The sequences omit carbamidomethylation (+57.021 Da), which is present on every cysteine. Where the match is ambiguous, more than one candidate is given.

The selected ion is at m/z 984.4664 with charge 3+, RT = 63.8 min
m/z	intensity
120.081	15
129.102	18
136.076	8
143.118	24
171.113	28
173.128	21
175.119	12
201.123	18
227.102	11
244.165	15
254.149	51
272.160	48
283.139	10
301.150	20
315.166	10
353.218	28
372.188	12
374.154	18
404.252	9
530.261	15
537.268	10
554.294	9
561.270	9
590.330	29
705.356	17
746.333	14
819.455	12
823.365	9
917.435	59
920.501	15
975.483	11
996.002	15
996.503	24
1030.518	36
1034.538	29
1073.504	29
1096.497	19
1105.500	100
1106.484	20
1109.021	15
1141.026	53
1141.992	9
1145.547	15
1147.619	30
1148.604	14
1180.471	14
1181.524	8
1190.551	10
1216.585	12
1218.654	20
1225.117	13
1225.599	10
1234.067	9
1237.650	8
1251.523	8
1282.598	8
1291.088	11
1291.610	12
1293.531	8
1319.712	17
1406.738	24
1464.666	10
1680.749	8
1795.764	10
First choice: GITVNSVAPGFIDTDM[Oxidation]TADLPDDWKEK
P(correct): 90%
Could also be: none
Molecular formula: C129H199N31O46S | Error: -4.5 ppm | Intensity explained: 65% | Bond coverage: 17 of 26 | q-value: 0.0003 | Observed mass: 2950.377 Da
Matched peaks: 120.08 (F immonium), 129.10 (y1-H2O), 143.12 (a2), 171.11 (b2), 173.13 (internal-TV-CO), 201.12 (internal-TV), 244.17 (a3), 254.15 (b3-H2O), 272.16 (b3), 283.14 (internal-VNS-H2O), 301.15 (internal-VNS), 315.17 (internal-TVN), 353.22 (b4-H2O), 372.19 (internal-NSVA), 404.25 (y3), 530.26 (internal-PGFID), 554.29 (b6-H2O), 590.33 (y4), 705.36 (y5), 917.44 (y7), 1030.52 (y8), 1073.50 (y19-CH4SO++), 1096.50 (y19-H2O++), 1105.50 (y19++), 1109.02 (y20-CH4SO++), 1141.03 (y20++), 1145.55 (y9), 1190.55 (y21++), 1216.59 (y10), 1234.07 (y22++), 1291.09 (y23++), 1464.67 (y12), 1680.75 (y14), 1795.76 (y15)

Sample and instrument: Protease for the digest: trypsin. Fragmentation method: HCD.